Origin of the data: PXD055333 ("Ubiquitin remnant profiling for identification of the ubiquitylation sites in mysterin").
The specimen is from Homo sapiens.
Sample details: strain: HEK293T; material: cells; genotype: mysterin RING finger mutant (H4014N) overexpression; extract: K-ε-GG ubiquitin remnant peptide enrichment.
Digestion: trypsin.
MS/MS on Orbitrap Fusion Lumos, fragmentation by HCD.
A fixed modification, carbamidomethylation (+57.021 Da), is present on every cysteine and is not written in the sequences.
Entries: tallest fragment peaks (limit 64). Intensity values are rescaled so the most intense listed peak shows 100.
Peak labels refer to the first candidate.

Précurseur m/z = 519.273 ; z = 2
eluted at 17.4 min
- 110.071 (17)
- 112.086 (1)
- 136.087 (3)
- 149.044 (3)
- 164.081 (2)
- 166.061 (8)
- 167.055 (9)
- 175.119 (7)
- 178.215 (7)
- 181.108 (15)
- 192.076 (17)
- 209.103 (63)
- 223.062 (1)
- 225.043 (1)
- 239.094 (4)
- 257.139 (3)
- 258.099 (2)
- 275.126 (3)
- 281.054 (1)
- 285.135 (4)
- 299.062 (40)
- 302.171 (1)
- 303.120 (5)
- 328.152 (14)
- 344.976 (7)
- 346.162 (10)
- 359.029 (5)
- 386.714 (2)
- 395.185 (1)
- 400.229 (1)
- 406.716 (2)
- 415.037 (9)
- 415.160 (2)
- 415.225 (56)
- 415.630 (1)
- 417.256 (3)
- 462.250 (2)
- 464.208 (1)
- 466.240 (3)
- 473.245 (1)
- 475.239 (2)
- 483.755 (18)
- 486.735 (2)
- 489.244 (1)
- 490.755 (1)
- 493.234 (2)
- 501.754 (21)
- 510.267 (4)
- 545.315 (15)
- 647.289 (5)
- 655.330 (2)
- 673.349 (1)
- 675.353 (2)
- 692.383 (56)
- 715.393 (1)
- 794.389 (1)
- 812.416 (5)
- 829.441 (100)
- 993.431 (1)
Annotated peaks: 175.12 is y1 +R | 417.26 is y2 +K(gg) | 545.32 is y3 +Q | 692.38 is y4 +F | 829.44 is y5 +H | 415.23 is y5²⁺ | 483.76 is y6²⁺ +H | 209.10 is b2 +AH | 346.16 is b3 +H | 493.23 is b4 +F | 400.23 is y2-NH3 | 675.35 is y4-NH3 | 812.42 is y5-NH3 | 406.72 is y5-NH3²⁺ | 475.24 is y6-NH3²⁺ | 328.15 is b3-H2O | 181.11 is a2 | 510.27 is prec-H2O²⁺ | 257.14 is internal-HF-CO | 275.13 is internal-HH | 285.14 is internal-HF | 655.33 is internal-HFQK(gg) | 110.07 is immonium H | 112.09 is immonium R-NH3
ID: AHHFQK(gg)R, near certain
Modified residues: a diglycine remnant of ubiquitin on K6; Explained intensity: 70%; Backbone bonds with an ion: 6 of 6; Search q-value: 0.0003; Protein's organism: Homo sapiens; Order not fixed by the main ion series: none